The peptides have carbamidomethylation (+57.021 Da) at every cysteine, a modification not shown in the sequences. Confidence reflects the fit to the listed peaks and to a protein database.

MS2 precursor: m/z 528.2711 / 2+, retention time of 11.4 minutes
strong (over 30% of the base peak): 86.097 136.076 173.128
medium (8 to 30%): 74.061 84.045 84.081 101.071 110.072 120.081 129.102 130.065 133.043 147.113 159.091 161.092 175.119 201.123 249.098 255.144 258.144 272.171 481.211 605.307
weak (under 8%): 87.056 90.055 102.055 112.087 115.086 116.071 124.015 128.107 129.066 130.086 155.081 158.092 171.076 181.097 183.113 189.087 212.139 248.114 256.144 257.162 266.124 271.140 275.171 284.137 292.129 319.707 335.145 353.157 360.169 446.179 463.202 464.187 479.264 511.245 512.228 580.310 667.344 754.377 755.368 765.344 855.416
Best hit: SLTSSTGFQK
Match confidence: confident, 99%
Formula: C45H74N12O17
Calculated monoisotopic mass: 1054.5295 Da
Mass error: -1.7 ppm
Share of listed intensity explained: 49%
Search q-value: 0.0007
Taxon: Homo sapiens
Peptide ends: one end was not made by the enzyme
Explained peaks:
74.061: imm T
84.045: imm Q-NH3
84.081: imm K-NH3
86.097: imm L/I
101.071: imm Q
120.081: imm F
129.102: y1-H2O
130.086: y1-NH3
147.113: y1
173.128: a2
183.113: b2-H2O
201.123: b2
257.162: y2-H2O
258.144: y2-NH3
275.171: y2
479.264: y4
580.310: y5
667.344: y6
754.377: y7
855.416: y8

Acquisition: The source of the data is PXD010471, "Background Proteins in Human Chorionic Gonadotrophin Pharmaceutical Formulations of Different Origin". This sample is of Homo sapiens origin. The sample was digested using trypsin. The measurements used Q Exactive as the mass spectrometer and HCD for fragmentation.